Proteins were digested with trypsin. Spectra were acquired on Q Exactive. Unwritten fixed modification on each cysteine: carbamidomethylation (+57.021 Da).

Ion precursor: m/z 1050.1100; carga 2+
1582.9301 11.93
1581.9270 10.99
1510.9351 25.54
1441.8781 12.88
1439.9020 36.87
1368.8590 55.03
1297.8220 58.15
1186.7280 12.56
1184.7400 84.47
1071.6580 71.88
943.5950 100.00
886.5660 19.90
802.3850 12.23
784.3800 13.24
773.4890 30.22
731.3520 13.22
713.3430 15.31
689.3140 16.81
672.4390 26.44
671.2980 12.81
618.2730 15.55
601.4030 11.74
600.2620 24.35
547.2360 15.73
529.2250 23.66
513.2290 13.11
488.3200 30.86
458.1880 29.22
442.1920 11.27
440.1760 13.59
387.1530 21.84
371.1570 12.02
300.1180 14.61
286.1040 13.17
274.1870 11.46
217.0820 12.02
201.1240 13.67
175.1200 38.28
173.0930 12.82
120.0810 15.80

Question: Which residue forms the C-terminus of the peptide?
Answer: R (arginine).

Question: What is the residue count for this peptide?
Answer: Residues: 21.

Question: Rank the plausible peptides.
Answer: ISSETAAAALLQGLTALTLVR
Confidence: 99%

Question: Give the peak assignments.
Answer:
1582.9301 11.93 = unassigned
1581.9270 10.99 = unassigned
1510.9351 25.54 = y15
1441.8781 12.88 = unassigned
1439.9020 36.87 = y14
1368.8590 55.03 = y13
1297.8220 58.15 = y12
1186.7280 12.56 = unassigned
1184.7400 84.47 = y11
1071.6580 71.88 = y10
943.5950 100.00 = y9
886.5660 19.90 = y8
802.3850 12.23 = b9
784.3800 13.24 = b9-H2O
773.4890 30.22 = y7
731.3520 13.22 = b8
713.3430 15.31 = b8-H2O
689.3140 16.81 = unassigned
672.4390 26.44 = y6
671.2980 12.81 = unassigned
618.2730 15.55 = unassigned
601.4030 11.74 = y5
600.2620 24.35 = unassigned
547.2360 15.73 = unassigned
529.2250 23.66 = unassigned
513.2290 13.11 = unassigned
488.3200 30.86 = y4
458.1880 29.22 = unassigned
442.1920 11.27 = unassigned
440.1760 13.59 = unassigned
387.1530 21.84 = unassigned
371.1570 12.02 = unassigned
300.1180 14.61 = unassigned
286.1040 13.17 = unassigned
274.1870 11.46 = y2
217.0820 12.02 = internal-SE
201.1240 13.67 = b2
175.1200 38.28 = y1
173.0930 12.82 = internal-TA
120.0810 15.80 = unassigned

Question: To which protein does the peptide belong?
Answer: Probable quinone oxidoreductase (NCU04443, Q7RZ31), residues 237 to 257.